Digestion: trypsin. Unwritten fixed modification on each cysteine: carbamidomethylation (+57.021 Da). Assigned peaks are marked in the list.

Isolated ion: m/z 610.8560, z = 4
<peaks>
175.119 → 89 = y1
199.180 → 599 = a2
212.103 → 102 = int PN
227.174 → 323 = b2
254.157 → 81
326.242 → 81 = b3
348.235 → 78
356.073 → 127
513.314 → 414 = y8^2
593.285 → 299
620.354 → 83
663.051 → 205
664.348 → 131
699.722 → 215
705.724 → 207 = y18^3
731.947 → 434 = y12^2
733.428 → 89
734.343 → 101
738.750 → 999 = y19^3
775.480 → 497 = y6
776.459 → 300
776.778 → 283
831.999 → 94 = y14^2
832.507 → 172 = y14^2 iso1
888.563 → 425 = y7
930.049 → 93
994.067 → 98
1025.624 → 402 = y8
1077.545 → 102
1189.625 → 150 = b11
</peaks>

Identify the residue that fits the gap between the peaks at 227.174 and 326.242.
The gap amounts to 99.068; the matching residue is valine (V) at residue mass 99.068.

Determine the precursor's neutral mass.
2439.395 Da, from (m/z − 1.00728) × 4.

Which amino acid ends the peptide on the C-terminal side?
Arginine, written R.

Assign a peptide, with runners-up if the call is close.
  ILVEEGHSIPNLIHIFQLIVR (confident, 99%)

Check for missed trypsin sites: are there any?
No missed sites.